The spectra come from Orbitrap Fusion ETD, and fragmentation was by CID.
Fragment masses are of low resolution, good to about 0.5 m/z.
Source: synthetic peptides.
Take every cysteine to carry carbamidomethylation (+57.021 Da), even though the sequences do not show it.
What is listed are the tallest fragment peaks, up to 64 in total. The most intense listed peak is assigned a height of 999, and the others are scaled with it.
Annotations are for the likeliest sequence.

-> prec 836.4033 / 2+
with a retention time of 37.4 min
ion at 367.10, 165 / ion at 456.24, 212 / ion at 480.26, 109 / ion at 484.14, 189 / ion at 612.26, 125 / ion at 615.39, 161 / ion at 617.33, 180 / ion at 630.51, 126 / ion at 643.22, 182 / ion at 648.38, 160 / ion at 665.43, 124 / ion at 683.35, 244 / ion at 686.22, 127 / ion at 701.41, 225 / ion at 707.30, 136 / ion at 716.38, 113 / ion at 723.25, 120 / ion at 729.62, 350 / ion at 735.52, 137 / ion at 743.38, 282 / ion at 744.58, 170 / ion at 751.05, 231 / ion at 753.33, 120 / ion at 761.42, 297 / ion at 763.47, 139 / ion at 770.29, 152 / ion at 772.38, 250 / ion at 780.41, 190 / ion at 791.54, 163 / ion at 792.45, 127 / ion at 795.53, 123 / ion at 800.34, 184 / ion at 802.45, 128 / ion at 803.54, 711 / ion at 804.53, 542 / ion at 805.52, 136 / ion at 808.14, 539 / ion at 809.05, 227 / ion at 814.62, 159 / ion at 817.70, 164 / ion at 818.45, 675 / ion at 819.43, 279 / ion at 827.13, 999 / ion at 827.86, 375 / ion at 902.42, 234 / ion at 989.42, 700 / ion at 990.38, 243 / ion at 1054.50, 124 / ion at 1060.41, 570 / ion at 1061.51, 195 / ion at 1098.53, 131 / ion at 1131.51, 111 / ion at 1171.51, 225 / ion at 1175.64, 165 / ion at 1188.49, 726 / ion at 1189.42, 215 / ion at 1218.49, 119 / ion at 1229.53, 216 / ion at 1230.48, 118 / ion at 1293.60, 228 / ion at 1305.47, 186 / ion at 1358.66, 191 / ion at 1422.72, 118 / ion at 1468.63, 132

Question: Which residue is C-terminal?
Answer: K (lysine).

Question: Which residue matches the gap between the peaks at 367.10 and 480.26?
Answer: The gap equals 113.16 and corresponds to leucine or isoleucine (L/I), which has a residue mass of 113.08.

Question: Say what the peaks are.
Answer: 367.10 y(3) +YGK | 480.26 y(4) +L | 643.22 y(5) +Y | 803.54 y(6) +C | 902.42 y(7) +V | 989.42 y(8) +S | 1060.41 y(9) +A | 1188.49 y(10) +Q | 1358.66 y(12) +GI | 484.14 b(5) | 612.26 b(6) +Q | 683.35 b(7) +A | 770.29 b(8) +S | 1305.47 b(12) | 1468.63 b(13) +Y | 1171.51 y(10)-NH3 | 753.33 b(8)-NH3 | 456.24 a(5) | 827.13 prec-H2O(2+) | 990.38 y(8) 13C | 1061.51 y(9) 13C | 1189.42 y(10) 13C

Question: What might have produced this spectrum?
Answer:
  PSEGIQASVCYLYGK: 99%

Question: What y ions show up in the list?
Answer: y3, y4, y5, y6, y7, y8, y9, y10 and y12.